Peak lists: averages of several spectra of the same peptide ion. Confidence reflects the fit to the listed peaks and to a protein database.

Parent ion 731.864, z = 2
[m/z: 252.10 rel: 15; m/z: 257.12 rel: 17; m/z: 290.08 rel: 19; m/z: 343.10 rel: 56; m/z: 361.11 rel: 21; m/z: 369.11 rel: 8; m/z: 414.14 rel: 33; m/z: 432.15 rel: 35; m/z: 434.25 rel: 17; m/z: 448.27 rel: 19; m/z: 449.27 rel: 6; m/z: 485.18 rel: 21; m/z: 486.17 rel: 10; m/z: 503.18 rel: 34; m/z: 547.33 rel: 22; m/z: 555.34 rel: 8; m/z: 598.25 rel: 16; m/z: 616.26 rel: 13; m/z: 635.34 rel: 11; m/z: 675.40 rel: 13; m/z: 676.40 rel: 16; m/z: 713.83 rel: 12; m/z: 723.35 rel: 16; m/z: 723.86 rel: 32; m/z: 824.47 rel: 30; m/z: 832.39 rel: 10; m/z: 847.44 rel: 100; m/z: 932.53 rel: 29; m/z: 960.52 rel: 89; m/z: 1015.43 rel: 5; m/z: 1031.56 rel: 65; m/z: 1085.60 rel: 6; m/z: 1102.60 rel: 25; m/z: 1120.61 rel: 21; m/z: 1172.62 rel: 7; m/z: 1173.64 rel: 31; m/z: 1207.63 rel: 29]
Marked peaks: 448.27 [y4], 547.33 [y5], 675.40 [y7], 847.44 [y9], 960.52 [y10], 1031.56 [y11], 1102.60 [y12], 1173.64 [y13], 290.08 [b2], 361.11 [b3], 432.15 [b4], 503.18 [b5], 616.26 [b6], 1015.43 [b11], 343.10 [b3-H2O], 414.14 [b4-H2O], 485.18 [b5-H2O], 598.25 [b6-H2O], 449.27 [y4 iso1], 486.17 [b5-H2O iso1]
First choice: EC(cam)AAALDGGAVLSTK (99%)
Chemical formula: C60H103N17O23S
Calculated mass: 1461.7133 Da
Bonds covered: 8 of 14
Order taken from the database: E1-C2, D7-G8, G9-A10, L12-K15

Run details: The sample comes from Zea mays. MS2 fragmentation method: CID.